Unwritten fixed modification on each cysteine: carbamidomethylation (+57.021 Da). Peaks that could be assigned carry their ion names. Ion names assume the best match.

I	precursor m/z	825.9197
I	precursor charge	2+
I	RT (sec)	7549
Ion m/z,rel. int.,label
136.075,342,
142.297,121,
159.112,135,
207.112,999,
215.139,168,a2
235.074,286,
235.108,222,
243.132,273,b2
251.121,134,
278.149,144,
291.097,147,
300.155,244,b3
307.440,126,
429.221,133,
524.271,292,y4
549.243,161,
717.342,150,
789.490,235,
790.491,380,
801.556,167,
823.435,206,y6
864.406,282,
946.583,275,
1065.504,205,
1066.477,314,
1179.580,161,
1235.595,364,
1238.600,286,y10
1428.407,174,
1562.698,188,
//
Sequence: IEGLDSNVWIEFTK
Confidence: good, 90%
Alternative assignments: n/a
Modifications: none; Formula: C76H115N17O24; Bonds covered: 5 of 13; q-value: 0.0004

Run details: Organism(s): Homo sapiens. Recorded for this sample: material: retinal pigment epithelium, organelle-enriched fraction; clinical group: early AMD (Minnesota Grading System stage 2). Enzyme: trypsin. MS/MS acquired on Orbitrap Fusion Lumos.